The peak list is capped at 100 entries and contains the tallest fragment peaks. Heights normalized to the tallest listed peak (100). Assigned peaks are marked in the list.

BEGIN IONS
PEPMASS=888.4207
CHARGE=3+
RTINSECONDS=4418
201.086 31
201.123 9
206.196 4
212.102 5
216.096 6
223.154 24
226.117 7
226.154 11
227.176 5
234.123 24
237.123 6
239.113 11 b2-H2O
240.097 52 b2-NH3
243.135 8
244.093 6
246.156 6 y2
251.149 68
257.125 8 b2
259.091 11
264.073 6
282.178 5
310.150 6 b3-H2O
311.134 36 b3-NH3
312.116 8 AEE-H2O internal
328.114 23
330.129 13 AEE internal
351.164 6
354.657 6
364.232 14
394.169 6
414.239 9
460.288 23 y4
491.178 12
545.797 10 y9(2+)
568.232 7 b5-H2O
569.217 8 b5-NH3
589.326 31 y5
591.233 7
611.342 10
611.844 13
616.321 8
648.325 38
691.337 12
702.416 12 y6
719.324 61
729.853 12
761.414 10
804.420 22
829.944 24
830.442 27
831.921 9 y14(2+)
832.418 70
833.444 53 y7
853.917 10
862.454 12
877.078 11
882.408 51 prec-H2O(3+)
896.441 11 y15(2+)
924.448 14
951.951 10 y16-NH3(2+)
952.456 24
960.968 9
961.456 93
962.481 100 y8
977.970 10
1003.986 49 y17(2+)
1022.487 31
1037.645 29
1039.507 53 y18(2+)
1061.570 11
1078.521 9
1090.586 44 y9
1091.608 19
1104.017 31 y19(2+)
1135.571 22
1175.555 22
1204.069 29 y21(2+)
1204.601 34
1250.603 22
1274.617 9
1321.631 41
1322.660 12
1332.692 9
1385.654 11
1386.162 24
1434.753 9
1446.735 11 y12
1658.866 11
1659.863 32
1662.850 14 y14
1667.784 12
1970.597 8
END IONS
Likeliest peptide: QQAEEASQESENELKEMIETLAR
How sure: confident
Modifications: none
Chemical formula: C108H179N31O45S
Calculated mass: 2662.2392 Da
Precursor mass error: +0.4 ppm
Intensity explained: 37%
Precursor neutral mass: 2662.240 Da

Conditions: The material is from Homo sapiens. Sample conditions: material: urine; method: MStern blot, Q Exactive, 75 min gradient, DDA. The protease here was trypsin. Fragmentation | HCD.